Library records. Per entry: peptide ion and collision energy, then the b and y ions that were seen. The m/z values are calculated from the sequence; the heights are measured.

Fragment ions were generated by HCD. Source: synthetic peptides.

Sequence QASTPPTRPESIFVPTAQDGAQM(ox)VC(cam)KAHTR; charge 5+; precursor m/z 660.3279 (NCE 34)
175.119	45	y(1)
200.103	73	b(2)
207.116	4	y(3)^2
276.167	26	y(2)
287.135	14	b(3)
386.698	10	y(6)^2
388.183	24	b(4)
413.226	55	y(3)
436.232	4	y(7)^2
484.263	53	y(4)
509.750	18	y(8)^2
533.270	22	b(10)^2
573.779	16	y(9)^2
576.786	35	b(11)^2
596.282	100	y(16)^3
609.298	15	y(10)^2
612.358	29	y(5)
629.305	11	y(17)^3
633.328	44	b(12)^2
637.808	91	y(11)^2
695.322	90	y(12)^2
706.862	32	b(13)^2
756.396	10	b(14)^2
759.351	44	y(13)^2
772.388	69	y(6)
794.870	65	y(14)^2
839.437	9	b(8)
845.393	32	y(15)^2
871.457	35	y(7)
893.920	98	y(16)^2
1018.492	13	y(8)
1065.532	8	b(10)
1146.551	13	y(9)
1152.564	7	b(11)
1265.648	20	b(12)
1274.609	11	y(11)
1389.636	10	y(12)

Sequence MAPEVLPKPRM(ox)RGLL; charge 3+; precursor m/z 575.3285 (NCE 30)
132.102	9	y(1)
203.085	19	b(2)
245.186	1	y(2)
429.180	1	b(4)
542.326	27	y(9)^2
560.321	2	b(10)^2
598.868	22	y(10)^2
648.403	56	y(11)^2
712.924	38	y(12)^2
761.445	100	y(6)
761.450	100	y(13)^2
796.969	14	y(14)^2

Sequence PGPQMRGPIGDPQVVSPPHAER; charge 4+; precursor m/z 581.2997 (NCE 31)
155.081	15	b(2)
175.119	18	y(1)
256.632	5	y(4)^2
305.159	12	y(5)^2
353.685	60	y(6)^2
375.199	6	y(3)
380.193	4	b(4)
397.201	22	y(7)^2
406.219	5	y(11)^3
444.562	7	y(12)^3
446.735	3	y(8)^2
467.750	8	b(9)^2
496.261	7	b(10)^2
512.258	9	y(4)
553.774	80	b(11)^2
602.301	9	b(12)^2
608.825	11	y(11)^2
609.310	42	y(5)
666.330	100	b(13)^2
666.339	100	y(12)^2
667.334	27	b(6)
694.849	4	y(13)^2
706.363	54	y(6)
715.864	37	b(14)^2
742.380	7	y(21)^3
751.392	5	y(14)^2
765.398	6	b(15)^2
793.395	56	y(7)
808.914	4	b(16)^2
892.464	21	y(8)
934.493	6	b(9)
991.514	8	b(10)
991.532	8	y(9)
1106.541	12	b(11)

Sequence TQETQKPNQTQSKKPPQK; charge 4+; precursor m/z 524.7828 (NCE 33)
147.113	10	y(1)
230.114	49	b(2)
359.156	7	b(3)
460.925	6	y(12)^3
469.277	27	y(4)
503.623	5	y(13)^3
521.306	8	y(9)^2
579.992	26	y(15)^3
597.372	6	y(5)
623.006	100	y(16)^3
665.692	9	y(17)^3
690.883	60	y(12)^2
754.931	16	y(13)^2
812.499	7	y(7)

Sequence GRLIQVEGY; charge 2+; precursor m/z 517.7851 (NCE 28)
182.081	100	y(1)
214.130	2	b(2)
239.103	65	y(2)
284.682	2	b(5)^2
327.214	2	b(3)
368.145	5	y(3)
440.298	11	b(4)
467.214	2	y(4)
568.357	18	b(5)
595.272	1	y(5)
667.425	14	b(6)
796.468	14	b(7)
853.489	3	b(8)

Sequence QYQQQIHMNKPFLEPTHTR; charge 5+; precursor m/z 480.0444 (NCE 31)
175.119	17	y(1)
207.116	15	y(3)^2
257.640	2	y(4)^2
276.167	17	y(2)
292.129	7	b(2)
306.167	38	y(5)^2
366.529	24	y(9)^3
370.688	2	y(6)^2
409.228	3	y(10)^3
413.226	37	y(3)
420.188	2	b(3)
427.230	7	y(7)^2
490.922	3	y(12)^3
500.764	13	y(8)^2
514.273	22	y(4)
536.609	18	y(13)^3
549.291	22	y(9)^2
574.303	8	y(14)^3
611.326	100	y(5)
670.359	4	y(11)^2
740.369	27	y(6)
741.365	11	b(18)^3
853.453	18	y(7)
1000.521	9	y(8)
1097.574	6	y(9)

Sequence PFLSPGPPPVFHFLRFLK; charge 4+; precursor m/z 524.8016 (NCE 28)
147.113	1	y(1)
245.128	6	b(2)
358.213	6	b(3)
445.245	12	b(4)
467.612	6	y(11)^3
499.962	23	y(12)^3
554.327	5	y(8)^2
599.319	46	b(6)
652.387	40	y(10)^2
700.914	100	y(11)^2
749.440	12	y(12)^2
777.951	6	y(13)^2

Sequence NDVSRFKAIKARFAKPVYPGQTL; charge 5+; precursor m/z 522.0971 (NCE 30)
132.102	100	y(1)
230.077	34	b(2)
233.150	60	y(2)
329.146	12	b(3)
424.225	4	b(7)^2
459.743	9	b(8)^2
483.273	10	y(13)^3
515.282	35	y(5)
516.285	9	b(9)^2
578.337	14	b(15)^3
580.333	5	b(10)^2
587.345	47	y(16)^3
610.837	12	y(11)^2
615.851	25	b(11)^2
643.711	16	b(17)^3
679.067	7	y(18)^3
698.065	49	b(18)^3
749.423	21	b(20)^3
792.110	17	b(21)^3
802.955	6	b(14)^2
847.442	8	b(7)
867.002	6	b(15)^2

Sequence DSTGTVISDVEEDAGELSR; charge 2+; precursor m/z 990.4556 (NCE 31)
175.119	12	y(1)
262.151	7	y(2)
375.235	13	y(3)
462.183	11	b(5)
561.251	10	b(6)
561.299	3	y(5)
632.336	27	y(6)
674.336	7	b(7)
747.363	10	y(7)
876.395	18	b(9)
876.406	18	y(8)
1005.448	34	y(9)
1104.505	28	b(11)
1104.517	28	y(10)
1219.544	24	y(11)
1306.576	100	y(12)
1419.660	64	y(13)
1518.728	17	y(14)

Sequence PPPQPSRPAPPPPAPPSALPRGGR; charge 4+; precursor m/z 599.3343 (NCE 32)
175.119	4	y(1)
195.113	14	b(2)
380.709	3	b(7)^2
420.224	3	b(4)
424.911	4	y(13)^3
455.764	2	y(9)^2
457.261	6	y(14)^3
464.754	16	b(9)^2
489.612	6	y(15)^3
504.291	30	y(10)^2
513.280	13	b(10)^2
539.809	3	y(11)^2
561.806	5	b(11)^2
588.336	26	y(12)^2
636.862	23	y(13)^2
659.038	54	y(20)^3
685.389	12	y(14)^2
694.378	4	b(14)^2
701.724	9	y(21)^3
733.915	6	y(15)^2
734.075	100	y(22)^3
766.426	20	y(23)^3
817.960	4	y(17)^2
910.522	5	y(9)
988.053	3	y(20)^2
1007.574	3	y(10)
1175.664	3	y(12)

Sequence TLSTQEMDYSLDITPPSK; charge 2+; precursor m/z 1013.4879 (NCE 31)
147.113	4	y(1)
215.139	17	b(2)
234.145	3	y(2)
302.171	4	b(3)
331.198	16	y(3)
428.250	100	y(4)
529.298	18	y(5)
642.382	3	y(6)
660.320	2	b(6)
757.409	8	y(7)
870.493	4	y(8)
906.387	3	b(8)
957.525	10	y(9)
1120.589	5	y(10)
1235.615	13	y(11)
1366.656	9	y(12)
1495.698	7	y(13)
1497.678	2	b(13)
1811.837	2	y(16)

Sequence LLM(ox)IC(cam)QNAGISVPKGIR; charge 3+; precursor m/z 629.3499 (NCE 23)
227.175	27	b(2)
374.211	45	b(3)
463.793	6	y(9)^2
487.295	16	b(4)
556.333	13	y(11)^2
570.372	23	y(5)
620.362	38	y(12)^2
647.326	5	b(5)
700.377	92	y(13)^2
756.473	16	y(7)
756.919	100	y(14)^2
830.437	86	y(15)^2

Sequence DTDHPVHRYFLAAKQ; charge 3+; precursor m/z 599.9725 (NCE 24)
147.076	100	y(1)
217.082	3	b(2)
275.171	11	y(2)
332.109	2	b(3)
346.208	4	y(3)
417.246	3	y(4)
469.168	31	b(4)
479.728	4	b(8)^2
498.785	5	y(8)^2
530.330	3	y(5)
561.260	3	b(9)^2
566.221	1	b(5)
567.314	6	y(9)^2
616.849	2	y(10)^2
634.794	8	b(10)^2
665.375	58	y(11)^2
677.398	1	y(6)
691.336	9	b(11)^2
726.855	23	b(12)^2
733.904	7	y(12)^2
762.373	40	b(13)^2
791.418	6	y(13)^2
802.348	2	b(7)
826.421	82	b(14)^2
840.461	1	y(7)
1268.581	1	b(10)
1381.665	1	b(11)
1523.739	1	b(13)